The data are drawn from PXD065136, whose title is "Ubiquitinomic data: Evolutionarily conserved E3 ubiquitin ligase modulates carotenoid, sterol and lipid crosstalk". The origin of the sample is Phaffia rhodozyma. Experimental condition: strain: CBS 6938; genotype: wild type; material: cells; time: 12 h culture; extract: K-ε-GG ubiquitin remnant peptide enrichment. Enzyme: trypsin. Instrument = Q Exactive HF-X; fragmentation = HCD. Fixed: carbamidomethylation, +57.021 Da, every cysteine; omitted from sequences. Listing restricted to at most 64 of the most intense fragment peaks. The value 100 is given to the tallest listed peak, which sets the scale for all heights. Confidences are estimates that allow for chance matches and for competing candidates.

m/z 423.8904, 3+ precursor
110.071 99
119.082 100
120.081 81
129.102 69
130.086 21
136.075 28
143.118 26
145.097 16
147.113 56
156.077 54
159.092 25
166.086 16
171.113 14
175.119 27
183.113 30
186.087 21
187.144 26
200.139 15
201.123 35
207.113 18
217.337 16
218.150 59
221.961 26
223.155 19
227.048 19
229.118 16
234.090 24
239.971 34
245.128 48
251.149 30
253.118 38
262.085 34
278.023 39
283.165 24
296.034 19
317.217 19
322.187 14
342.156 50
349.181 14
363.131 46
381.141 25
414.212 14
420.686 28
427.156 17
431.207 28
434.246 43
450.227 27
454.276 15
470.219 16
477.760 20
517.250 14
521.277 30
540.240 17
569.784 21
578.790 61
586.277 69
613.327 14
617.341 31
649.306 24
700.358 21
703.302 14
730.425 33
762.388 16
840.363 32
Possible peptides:
#1 LDSSHLYHVAK [0.99]
Formula: C57H88N16O17; Theoretical neutral mass: 1268.6513 Da; Share of listed intensity explained: 36%; Backbone bonds with an ion: 10 of 10; Precursor neutral mass: 1268.649 Da; Order taken from the database: none
Assignments:
imm H	110.07
y1-H2O	129.10
y1-NH3	130.09
imm Y	136.08
y1	147.11
y2-H2O	200.14
a2	201.12
y2	218.15
b2	229.12
y3	317.22
internal-HLY	414.21
internal-DSSH	427.16
y7²⁺	434.25
y4	454.28
y8²⁺	477.76
y9²⁺	521.28
b5	540.24
y10-H2O²⁺	569.78
y10²⁺	578.79
y5	617.34
y6	730.43